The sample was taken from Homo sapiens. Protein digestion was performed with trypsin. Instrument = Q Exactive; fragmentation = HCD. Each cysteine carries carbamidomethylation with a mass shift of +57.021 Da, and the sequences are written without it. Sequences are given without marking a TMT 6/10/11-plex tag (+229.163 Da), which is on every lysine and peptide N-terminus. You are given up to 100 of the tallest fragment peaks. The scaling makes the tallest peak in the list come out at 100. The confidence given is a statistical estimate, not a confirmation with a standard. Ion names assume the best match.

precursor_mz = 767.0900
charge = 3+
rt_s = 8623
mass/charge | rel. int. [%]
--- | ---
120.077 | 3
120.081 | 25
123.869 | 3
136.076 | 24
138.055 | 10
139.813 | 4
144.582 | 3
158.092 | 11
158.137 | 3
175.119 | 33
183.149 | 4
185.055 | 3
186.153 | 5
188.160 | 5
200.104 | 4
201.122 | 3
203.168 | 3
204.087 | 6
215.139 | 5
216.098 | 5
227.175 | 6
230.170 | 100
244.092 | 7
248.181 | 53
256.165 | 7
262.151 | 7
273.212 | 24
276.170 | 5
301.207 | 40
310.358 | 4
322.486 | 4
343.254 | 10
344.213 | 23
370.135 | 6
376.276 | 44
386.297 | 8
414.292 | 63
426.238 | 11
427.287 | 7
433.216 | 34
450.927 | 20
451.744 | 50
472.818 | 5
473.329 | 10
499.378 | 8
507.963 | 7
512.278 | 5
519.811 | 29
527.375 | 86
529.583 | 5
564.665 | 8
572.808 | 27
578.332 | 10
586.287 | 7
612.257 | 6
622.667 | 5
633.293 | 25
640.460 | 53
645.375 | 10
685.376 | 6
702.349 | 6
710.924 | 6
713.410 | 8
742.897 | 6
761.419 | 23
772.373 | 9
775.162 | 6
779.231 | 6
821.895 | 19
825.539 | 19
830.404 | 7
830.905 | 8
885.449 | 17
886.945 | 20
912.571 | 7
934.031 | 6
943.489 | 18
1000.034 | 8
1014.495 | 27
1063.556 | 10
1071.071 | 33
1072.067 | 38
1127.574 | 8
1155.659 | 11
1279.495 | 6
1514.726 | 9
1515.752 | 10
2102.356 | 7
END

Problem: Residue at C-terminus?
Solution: Arginine [R].

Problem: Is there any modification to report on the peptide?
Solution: No, none.

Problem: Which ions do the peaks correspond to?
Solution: y1-NH3 158.09; y1 175.12; int NE-CO 216.10; int LL 227.18; whole tag 230.17; int NE 244.09; y2 262.15; a1 273.21; b1 301.21; a2 386.30; b2 414.29; y4 433.22; y8 2+ 451.74; a3 499.38; b3 527.38; y10 2+ 572.81; y6 633.29; b4 640.46; p-NH3 3+ 761.42; y7-NH3 772.37; y15-NH3 2+ 821.90; b6 825.54; y15 2+ 830.40; y15 2+ isotope 830.91; y8-NH3 885.45; y16 2+ 886.95; b7 912.57; b15 2+ 934.03; y17 2+ 943.49; y18 2+ 1000.03; y9-NH3 1014.50; y10-NH3 1127.57; b9 1155.66; y14-NH3 1514.73

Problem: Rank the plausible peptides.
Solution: ALLLQGSNEIEIRAEGNSR
Posterior probability: 99%

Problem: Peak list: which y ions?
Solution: y1, y2, y4, y6, y8, y10, y15, y16, y17 and y18.

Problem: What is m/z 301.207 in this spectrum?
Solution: The peak at m/z 301.207 is b1: the first residue (A), charge 1+.